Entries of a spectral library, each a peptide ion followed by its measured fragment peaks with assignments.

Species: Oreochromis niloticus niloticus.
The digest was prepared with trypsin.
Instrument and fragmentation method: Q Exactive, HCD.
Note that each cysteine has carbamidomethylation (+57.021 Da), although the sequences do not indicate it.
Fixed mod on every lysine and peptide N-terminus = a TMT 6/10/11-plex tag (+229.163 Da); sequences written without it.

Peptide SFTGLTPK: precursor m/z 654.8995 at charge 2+
101.071	8	?
110.071	100	?
120.081	19	Imm-F
136.076	9	?
136.087	9	?
173.149	7	?
175.119	9	?
176.160	6	?
188.159	8	?
221.103	9	?
230.170	86	cleaved tag
248.180	66	?
292.140	12	?
317.202	9	b1
329.238	5	?
331.217	9	?
363.213	7	?
376.275	38	y1
391.208	11	?
409.734	23	?
433.297	8	?
445.252	33	?
467.248	8	?
473.328	27	y2
475.344	17	?
481.245	37	?
494.281	9	?
545.313	7	?
603.403	5	?
604.384	7	?
622.339	5	b4
641.350	10	?
674.439	5	?
701.439	23	?
728.382	14	?
735.426	6	b5
805.480	6	?
836.471	7	b6
961.482	10	?
1151.669	6	?
Match confidence: 0.99

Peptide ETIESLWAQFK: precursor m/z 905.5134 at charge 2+
100.613	11	?
100.668	9	?
120.081	17	Imm-F
159.092	17	Imm-W
173.150	8	?
175.119	9	?
186.154	7	?
230.171	100	cleaved tag
312.156	7	?
331.219	21	a1
359.213	37	b1
376.277	52	y1
416.236	7	?
432.267	8	a2
460.261	42	b2
523.346	31	y2
545.352	7	a3
564.351	9	?
573.346	20	b3
651.405	23	y3
702.389	39	b4
722.441	38	y4
771.411	10	b5-H2O
789.422	36	b5
874.514	8	a6
884.495	15	b6-H2O
896.512	8	prec-H2O++
897.003	16	prec-NH3++
902.506	37	b6
908.520	26	y5
1088.584	17	b7
1108.633	17	y7
1159.624	17	b8
1237.678	16	y8
1287.673	10	b9
1451.812	11	y10
1651.888	13	?
1652.892	16	?
1653.901	21	?
1655.900	30	?
Match confidence: 0.99